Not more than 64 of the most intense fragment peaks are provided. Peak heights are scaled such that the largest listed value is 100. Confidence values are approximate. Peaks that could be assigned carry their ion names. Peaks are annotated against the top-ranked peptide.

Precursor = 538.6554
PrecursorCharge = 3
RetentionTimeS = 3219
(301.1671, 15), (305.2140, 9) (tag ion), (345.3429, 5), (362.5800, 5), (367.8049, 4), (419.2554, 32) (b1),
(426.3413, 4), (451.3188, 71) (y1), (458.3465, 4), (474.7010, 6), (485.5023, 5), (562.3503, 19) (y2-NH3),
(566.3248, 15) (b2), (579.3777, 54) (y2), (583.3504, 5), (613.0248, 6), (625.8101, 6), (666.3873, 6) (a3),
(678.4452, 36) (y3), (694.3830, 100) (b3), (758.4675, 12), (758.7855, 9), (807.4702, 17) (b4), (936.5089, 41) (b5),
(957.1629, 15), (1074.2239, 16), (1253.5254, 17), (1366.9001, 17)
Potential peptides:
- (tmtpro)-NFQIEVQK(tmtpro) - 99%
Mods: a TMTpro tag on the N-terminus and a TMTpro tag on K8
Error: +0.6 ppm
Explained intensity: 73%
Bonds covered: 7 of 7
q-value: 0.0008
Neutral mass: 1612.944 Da
Residues whose order the peaks leave open: none

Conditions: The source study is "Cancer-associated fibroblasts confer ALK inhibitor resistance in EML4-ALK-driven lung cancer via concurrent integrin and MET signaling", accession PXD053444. Sample origin: Homo sapiens. Conditions of this sample: run type: fraction series; extract: whole proteome (no phospho-enrichment); tmt channels: vehicle (DMSO) or ALK inhibitor (AL1), monoculture or coculture with fibroblasts, 4 replicates each; fraction: 18. Digest: trypsin. Spectrometer: Q Exactive.